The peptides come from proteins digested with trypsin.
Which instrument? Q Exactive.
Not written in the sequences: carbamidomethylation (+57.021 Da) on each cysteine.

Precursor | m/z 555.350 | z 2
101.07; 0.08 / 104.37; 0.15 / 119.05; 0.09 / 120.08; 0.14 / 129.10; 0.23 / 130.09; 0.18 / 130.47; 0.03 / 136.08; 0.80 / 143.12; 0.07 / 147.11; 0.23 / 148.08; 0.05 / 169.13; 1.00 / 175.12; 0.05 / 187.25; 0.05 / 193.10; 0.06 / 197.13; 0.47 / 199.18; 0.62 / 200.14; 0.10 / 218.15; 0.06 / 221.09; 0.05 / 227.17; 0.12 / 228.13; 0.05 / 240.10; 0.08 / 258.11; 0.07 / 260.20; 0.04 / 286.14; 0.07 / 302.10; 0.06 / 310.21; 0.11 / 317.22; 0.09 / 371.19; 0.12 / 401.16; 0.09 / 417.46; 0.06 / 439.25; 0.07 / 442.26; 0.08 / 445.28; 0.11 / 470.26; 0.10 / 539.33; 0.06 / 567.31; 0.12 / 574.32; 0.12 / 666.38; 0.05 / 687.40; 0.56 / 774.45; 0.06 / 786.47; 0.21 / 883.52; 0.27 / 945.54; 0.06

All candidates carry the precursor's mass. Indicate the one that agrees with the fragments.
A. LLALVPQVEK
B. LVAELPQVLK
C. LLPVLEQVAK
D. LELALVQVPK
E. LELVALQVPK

LLPVLEQVAK, listed as C.

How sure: 99%
Explained peaks: 147.11 is y1 +K, 218.15 is y2 +A, 317.22 is y3 +V, 445.28 is y4 +Q, 574.32 is y5 +E, 687.40 is y6 +L, 786.47 is y7 +V, 883.52 is y8 +P, 442.26 is y8^2, 227.17 is b2 +LL, 129.10 is y1-H2O, 130.09 is y1-NH3, 200.14 is y2-H2O, 199.18 is a2, 310.21 is int LPV, 371.19 is int LEQ, 439.25 is int PVLE, 470.26 is int VLEQ, 567.31 is int PVLEQ, 666.38 is int PVLEQV, 101.07 is Q immonium